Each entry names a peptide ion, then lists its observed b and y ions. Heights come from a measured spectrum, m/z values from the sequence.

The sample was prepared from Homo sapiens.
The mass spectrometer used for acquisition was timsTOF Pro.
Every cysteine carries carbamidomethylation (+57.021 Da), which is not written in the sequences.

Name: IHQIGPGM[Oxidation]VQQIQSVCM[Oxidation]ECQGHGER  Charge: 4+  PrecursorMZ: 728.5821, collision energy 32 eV
251.150 339 b2
352.198 455 b7 2+
361.183 266 y3
379.209 294 b3
422.180 283 y7 2+
425.716 605 b8 2+
475.250 721 b9 2+
486.701 183 y8 2+
492.293 682 b4
498.242 511 y4
539.279 960 b10 2+
549.314 494 b5
555.263 450 y5
560.219 372 y9 2+
603.308 511 b11 2+
640.234 549 y10 2+
646.367 205 b6
659.850 161 b12 2+
683.322 322 y6
689.768 466 y11 2+
703.389 611 b7
723.880 355 b13 2+
733.284 999 y12 2+
797.314 422 y13 2+
843.353 272 y7
850.424 339 b8
853.856 366 y14 2+
917.885 316 y15 2+
949.492 128 b9
972.395 283 y8
981.914 372 y16 2+
1031.449 178 y17 2+
1077.551 139 b10
1119.431 311 y9
1205.609 61 b11
1279.461 161 y10
1378.530 55 y11
1465.562 89 y12

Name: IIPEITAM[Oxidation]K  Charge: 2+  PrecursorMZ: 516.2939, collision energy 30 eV
227.175 435 b2
294.148 413 y2
365.185 551 y3
453.271 185 b4
466.233 254 y4
579.317 999 y5
708.360 792 y6
805.412 827 y7
918.496 215 y8

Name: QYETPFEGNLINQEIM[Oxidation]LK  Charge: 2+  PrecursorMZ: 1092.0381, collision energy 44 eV
292.129 330 b2
407.232 340 y3
421.172 999 b3
520.316 542 y4
522.219 680 b4
649.359 510 y5
891.460 542 y7
1288.693 457 y11
1292.616 298 b11
1417.736 255 y12

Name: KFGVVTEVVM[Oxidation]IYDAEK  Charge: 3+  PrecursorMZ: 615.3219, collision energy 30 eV
347.193 382 y3
432.261 287 b4
443.205 478 y7 2+
462.219 469 y4
531.329 999 b5
625.283 217 y5
632.377 356 b6
738.367 721 y6
761.419 226 b7
860.488 408 b8
885.402 478 y7
984.471 400 y8

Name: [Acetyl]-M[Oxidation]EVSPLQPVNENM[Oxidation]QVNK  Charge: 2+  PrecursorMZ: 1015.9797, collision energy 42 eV
261.156 235 y2
319.096 353 b2
360.224 118 y3
418.164 541 b3
488.283 219 y4
505.196 999 b4
602.249 188 b5
635.318 165 y5
715.333 239 b6
749.361 148 y6
843.392 145 b7
878.404 34 y7
940.444 185 b8
992.447 256 y8
1039.513 37 b9
1188.568 279 y10
1316.626 111 y11
1526.763 121 y13
1613.795 158 y14

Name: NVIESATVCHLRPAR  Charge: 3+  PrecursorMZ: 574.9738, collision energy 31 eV
214.119 230 b2
246.156 210 y2
327.203 157 b3
343.209 367 y3
375.230 187 y6 2+
455.245 293 y7 2+
456.245 152 b4
504.780 351 y8 2+
543.277 218 b5
555.303 185 y9 2+
590.822 207 y10 2+
612.394 124 y5
612.806 139 b11 2+
634.338 999 y11 2+
690.856 152 b12 2+
698.859 774 y12 2+
749.453 159 y6
755.401 584 y13 2+
909.484 28 y7
1008.552 78 y8
1109.600 106 y9
1267.669 63 y11

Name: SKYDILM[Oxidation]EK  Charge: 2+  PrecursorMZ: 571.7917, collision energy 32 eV
216.134 515 b2
276.155 505 y2
379.198 783 b3
423.191 876 y3
494.225 824 b4
536.275 999 y4
607.309 268 b5
649.359 937 y5
720.393 309 b6
764.386 484 y6
867.428 463 b7
927.449 628 y7

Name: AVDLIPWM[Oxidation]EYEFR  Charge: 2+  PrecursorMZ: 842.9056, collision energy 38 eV
286.140 999 b3
322.187 135 y2
399.224 495 b4
451.230 217 y3
512.308 382 b5
609.361 426 b6
614.293 209 y4
743.336 96 y5
795.440 178 b7
890.371 96 y6
1076.451 48 y7
1173.503 326 y8
1286.587 195 y9

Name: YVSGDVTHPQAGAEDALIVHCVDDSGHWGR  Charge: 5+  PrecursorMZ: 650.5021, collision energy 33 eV
232.140 299 y2
278.143 380 y4 2+
350.170 285 y6 2+
350.171 999 b3
407.683 333 y7 2+
418.220 285 y3
514.731 496 y9 2+
555.279 870 y4
594.746 781 y10 2+
612.300 333 y5
642.304 530 b13 2+
663.276 965 y11 2+
699.332 347 y6
712.810 360 y12 2+
764.339 380 b15 2+
814.359 292 y7
825.894 476 y14 2+
861.412 387 y15 2+
929.386 68 y8
956.447 68 b9
983.447 333 y17 2+
1028.454 251 y9
1047.477 156 y19 2+
1082.995 68 y20 2+
1188.485 265 y10
1195.551 184 y22 2+
1325.544 279 y11

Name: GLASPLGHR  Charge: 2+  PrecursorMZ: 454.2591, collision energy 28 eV
242.150 321 b3
312.178 260 y2
329.182 260 b4
369.199 256 y3
426.235 142 b5
482.283 374 y4
579.336 999 y5
666.368 536 y6
733.399 179 b8
737.405 288 y7

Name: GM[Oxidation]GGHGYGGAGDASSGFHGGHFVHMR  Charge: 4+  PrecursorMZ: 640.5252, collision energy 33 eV
306.159 300 y2
443.218 300 y3
456.166 382 b5
459.680 300 b11 2+
470.732 517 y8 2+
513.187 294 b6
517.193 746 b12 2+
539.262 570 y9 2+
542.287 482 y4
552.712 335 b13 2+
612.796 300 y10 2+
641.307 999 y11 2+
676.251 482 b7
684.823 981 y12 2+
689.355 594 y5
728.339 858 y13 2+
733.272 300 b8
763.857 623 y14 2+
790.294 570 b9
821.371 311 y15 2+
826.414 294 y6
849.881 535 y16 2+
861.331 353 b10
883.436 118 y7
918.352 71 b11
940.457 341 y8
942.421 323 y19 2+
1023.953 170 y20 2+
1033.379 382 b12
1077.516 176 y9
1104.416 147 b13